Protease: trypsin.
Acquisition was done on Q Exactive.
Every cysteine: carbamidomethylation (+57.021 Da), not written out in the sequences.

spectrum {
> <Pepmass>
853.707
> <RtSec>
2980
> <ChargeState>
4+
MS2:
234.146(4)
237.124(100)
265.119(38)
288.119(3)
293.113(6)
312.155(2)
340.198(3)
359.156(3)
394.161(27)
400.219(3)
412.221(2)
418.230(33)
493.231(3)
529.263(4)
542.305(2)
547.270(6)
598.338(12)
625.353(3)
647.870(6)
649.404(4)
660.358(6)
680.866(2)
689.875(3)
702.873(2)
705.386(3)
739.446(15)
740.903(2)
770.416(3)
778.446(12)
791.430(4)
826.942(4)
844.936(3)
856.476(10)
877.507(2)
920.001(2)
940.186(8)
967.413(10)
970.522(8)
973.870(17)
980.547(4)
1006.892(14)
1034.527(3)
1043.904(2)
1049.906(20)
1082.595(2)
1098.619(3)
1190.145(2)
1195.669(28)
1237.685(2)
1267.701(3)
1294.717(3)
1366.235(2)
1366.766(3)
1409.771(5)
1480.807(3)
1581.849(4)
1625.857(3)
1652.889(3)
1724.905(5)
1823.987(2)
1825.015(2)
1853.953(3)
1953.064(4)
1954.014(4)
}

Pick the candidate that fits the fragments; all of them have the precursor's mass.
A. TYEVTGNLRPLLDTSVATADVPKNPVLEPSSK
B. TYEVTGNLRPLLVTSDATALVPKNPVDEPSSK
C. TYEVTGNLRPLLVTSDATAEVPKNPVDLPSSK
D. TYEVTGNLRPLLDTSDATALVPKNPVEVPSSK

Result: A, TYEVTGNLRPLLDTSVATADVPKNPVLEPSSK. Matched b and y ions per candidate: 28 for A, 20 for B, 19 for C and 14 for D.

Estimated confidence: very strong
Assignments: 237.124 = a(2), 265.119 = b(2), 418.230 = y(4), 1195.669 = y(11), 394.161 = b(3), 1049.906 = y(30)^3+, 973.870 = y(28)^3+, 1006.892 = y(29)^3+, 598.338 = y(11)^2+, 856.476 = y(8), 970.522 = y(9), 940.186 = y(27)^3+, 547.270 = y(5), 293.113 = int YE, 647.870 = y(12)^2+, 660.358 = y(6), 1409.771 = y(13), 826.942 = y(16)^2+, 234.146 = y(2), 649.404 = int PKNPVL, 1581.849 = y(15), 529.263 = y(5)-18, 791.430 = y(15)^2+, 340.198 = int PKN, 359.156 = int ATAD, 400.219 = y(4)-18, 1267.701 = y(24)^2+, 288.119 = int TAD, 1034.527 = b(9), 493.231 = b(4), 1480.807 = y(14), 1652.889 = y(16), 705.386 = y(13)^2+, 1098.619 = y(10), 740.903 = y(14)^2+, 312.155 = int DVP, 920.001 = y(18)^2+